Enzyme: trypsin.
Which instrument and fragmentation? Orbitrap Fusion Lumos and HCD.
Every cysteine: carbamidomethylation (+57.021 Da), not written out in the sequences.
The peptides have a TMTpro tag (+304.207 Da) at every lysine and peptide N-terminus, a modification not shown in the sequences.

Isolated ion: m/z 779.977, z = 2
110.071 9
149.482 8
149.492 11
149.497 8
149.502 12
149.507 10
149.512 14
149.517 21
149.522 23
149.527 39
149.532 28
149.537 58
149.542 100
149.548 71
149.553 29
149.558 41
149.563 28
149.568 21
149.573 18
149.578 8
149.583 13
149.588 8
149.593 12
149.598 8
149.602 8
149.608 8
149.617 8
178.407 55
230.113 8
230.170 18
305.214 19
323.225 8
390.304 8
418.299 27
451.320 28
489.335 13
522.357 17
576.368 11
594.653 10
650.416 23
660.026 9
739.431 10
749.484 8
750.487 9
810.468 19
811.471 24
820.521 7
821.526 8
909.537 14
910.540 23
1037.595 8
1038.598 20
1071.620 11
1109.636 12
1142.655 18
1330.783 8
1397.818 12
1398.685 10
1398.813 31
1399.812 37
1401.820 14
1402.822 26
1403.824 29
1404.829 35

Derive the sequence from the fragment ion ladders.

Precursor m/z = 779.977, charge = 2+, neutral mass = 1557.939 Da.

Starting from water plus a proton (19.018), the y series reads from the C-terminus:
y1 451.320: +432.302 = K(+304.21)
y2 522.357: +71.037 = A
y3 650.416: +128.059 = Q
y4 749.484: +99.068 = V
y5 820.521: +71.037 = A
From the last y ion to the whole peptide (MH+): 738.43 = a stretch that the mass alone does not identify

Here is the b series, read from the N-terminus and starting from a proton (1.007):
b1 418.299: +417.292 = L/I with the terminal +304.21
b2 489.335: +71.036 = A
b3 576.368: +87.033 = S
b4 739.431: +163.063 = Y
b5 810.468: +71.037 = A
b6 909.537: +99.069 = V
b7 1037.595: +128.058 = Q
Delta (MH+ - H2O - last b): 503.34 = maybe A + K(+304.21); order not shown

LASYAVQAK matches; calculated mass 1557.938 Da. The mass differences alone cannot distinguish L from I.

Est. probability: 99%
Ions assigned:
- 451.32: y(1)
- 522.36: y(2)
- 650.42: y(3)
- 749.48: y(4)
- 820.52: y(5)
- 418.30: b(1)
- 489.34: b(2)
- 576.37: b(3)
- 739.43: b(4)
- 810.47: b(5)
- 909.54: b(6)
- 1037.60: b(7)
- 390.30: a(1)
- 305.21: whole tag